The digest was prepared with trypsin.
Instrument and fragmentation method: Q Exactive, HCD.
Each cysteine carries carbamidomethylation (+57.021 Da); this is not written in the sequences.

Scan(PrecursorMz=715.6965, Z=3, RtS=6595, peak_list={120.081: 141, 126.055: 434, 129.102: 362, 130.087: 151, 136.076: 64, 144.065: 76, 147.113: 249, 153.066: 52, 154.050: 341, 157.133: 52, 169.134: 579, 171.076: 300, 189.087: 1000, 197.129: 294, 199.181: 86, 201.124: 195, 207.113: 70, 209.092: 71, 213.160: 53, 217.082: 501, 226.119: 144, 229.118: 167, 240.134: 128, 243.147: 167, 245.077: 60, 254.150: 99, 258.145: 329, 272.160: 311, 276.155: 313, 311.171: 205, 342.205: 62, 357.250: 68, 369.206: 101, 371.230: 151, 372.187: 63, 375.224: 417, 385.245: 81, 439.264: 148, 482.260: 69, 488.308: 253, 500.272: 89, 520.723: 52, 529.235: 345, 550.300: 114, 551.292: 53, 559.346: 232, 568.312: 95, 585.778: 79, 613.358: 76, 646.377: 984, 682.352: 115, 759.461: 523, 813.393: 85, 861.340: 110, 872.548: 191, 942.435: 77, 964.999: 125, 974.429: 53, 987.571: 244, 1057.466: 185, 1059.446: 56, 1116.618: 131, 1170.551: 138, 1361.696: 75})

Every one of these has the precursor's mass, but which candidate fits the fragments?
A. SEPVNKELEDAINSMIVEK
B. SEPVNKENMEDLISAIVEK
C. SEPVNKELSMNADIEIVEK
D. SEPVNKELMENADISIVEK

B; SEPVNKENMEDLISAIVEK.

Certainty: high
Interpreted peaks: y1+ at 147.113; y2+ at 276.155; y3+ at 375.224; y4+ at 488.308; y5+ at 559.346; y6+ at 646.377; y7+ at 759.461; y8+ at 872.548; y9+ at 987.571; y10+ at 1116.618; y12+ at 1361.696; y17++ at 964.999; b2+ at 217.082; y1-H2O+ at 129.102; y1-NH3+ at 130.087; y2-H2O+ at 258.145; y7-H2O++ at 371.230; y10-NH3++ at 550.300; a2+ at 189.087; internal PV-CO at 169.134; internal PV at 197.129; internal IS at 201.124; internal IV at 213.160; internal DL at 229.118; internal NK at 243.147; internal ED at 245.077; internal ISA-H2O at 254.150; internal ISA at 272.160; internal PVN at 311.171; internal DLI at 342.205; internal NKE at 372.187; internal LISA at 385.245; internal PVNK at 439.264; internal PVNKE at 568.312; internal PVNKEN at 682.352